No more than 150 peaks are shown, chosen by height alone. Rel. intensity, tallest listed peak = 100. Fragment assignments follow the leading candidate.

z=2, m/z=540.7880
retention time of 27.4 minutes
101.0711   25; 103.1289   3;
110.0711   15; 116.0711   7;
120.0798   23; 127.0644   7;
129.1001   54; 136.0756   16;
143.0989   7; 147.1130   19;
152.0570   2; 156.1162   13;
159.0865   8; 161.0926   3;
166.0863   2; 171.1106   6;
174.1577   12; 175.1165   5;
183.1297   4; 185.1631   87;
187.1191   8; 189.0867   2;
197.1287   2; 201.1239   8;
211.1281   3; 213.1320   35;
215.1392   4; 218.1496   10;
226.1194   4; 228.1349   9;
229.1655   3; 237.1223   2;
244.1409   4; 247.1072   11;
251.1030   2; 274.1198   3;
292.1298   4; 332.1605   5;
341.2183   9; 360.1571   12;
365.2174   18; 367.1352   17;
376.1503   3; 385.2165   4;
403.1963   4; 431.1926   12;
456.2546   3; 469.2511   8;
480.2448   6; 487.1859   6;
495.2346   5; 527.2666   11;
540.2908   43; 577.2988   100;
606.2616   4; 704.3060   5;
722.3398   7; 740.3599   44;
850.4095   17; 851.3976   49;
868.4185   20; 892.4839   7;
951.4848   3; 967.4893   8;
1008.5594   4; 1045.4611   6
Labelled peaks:
y1	147.1130
y2	218.1496
y3	365.2174
y4	480.2448
y5	577.2988
y6	740.3599
y7	868.4185
y8	967.4893
b3	341.2183
y2-NH3	201.1239
y7-H2O	850.4095
y7-NH3	851.3976
a2	185.1631
int. VQ	228.1349
int. QY	292.1298
int. PDF	360.1571
int. YPD	376.1503
int. PDFA	431.1926
immonium Q	101.0711
immonium F	120.0798
immonium Y	136.0756
Candidate sequences:
- LVQYPDFAK - 0.99
Modifications: none
Mass error: -3.4 ppm
Cleavages seen: 8 of 8
Neutral mass: 1079.561 Da
Cleavage: one end was not made by the enzyme
Order not fixed by the main ion series: none

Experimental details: Enzymatic digestion was performed using trypsin.